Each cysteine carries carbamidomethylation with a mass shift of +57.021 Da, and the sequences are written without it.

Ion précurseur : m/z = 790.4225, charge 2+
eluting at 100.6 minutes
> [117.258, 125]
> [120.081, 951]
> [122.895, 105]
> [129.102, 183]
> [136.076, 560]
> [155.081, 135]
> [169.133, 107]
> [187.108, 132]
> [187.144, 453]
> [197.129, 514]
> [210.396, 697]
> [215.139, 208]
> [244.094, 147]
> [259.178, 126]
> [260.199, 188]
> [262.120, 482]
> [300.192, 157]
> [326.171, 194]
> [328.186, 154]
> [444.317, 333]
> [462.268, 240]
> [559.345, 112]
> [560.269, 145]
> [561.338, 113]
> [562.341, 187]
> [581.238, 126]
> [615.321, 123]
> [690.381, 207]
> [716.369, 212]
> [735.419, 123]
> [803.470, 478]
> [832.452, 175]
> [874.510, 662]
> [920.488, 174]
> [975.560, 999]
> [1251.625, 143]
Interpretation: LTENFTALMDAIIK [99%]
Modified residues: none; Monoisotopic mass: 1578.8327 Da; Precursor error: -1.4 ppm; Taxon: Clostridioides difficile; Measured neutral mass: 1578.830 Da
Ion assignments: {"y2": 260.20, "y4": 444.32, "y5": 559.35, "y6": 690.38, "y7": 803.47, "y8": 874.51, "y9": 975.56, "b2": 215.14, "y1-H2O": 129.10, "b2-H2O": 197.13, "b3-H2O": 326.17, "a2": 187.14, "int EN": 244.09, "int NF": 262.12, "immonium F": 120.08}

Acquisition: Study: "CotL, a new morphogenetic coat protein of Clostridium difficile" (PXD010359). Sample organism: Clostridioides difficile 630. Protein cleavage by trypsin. Mass spectrometer Q Exactive HF, fragmentation HCD.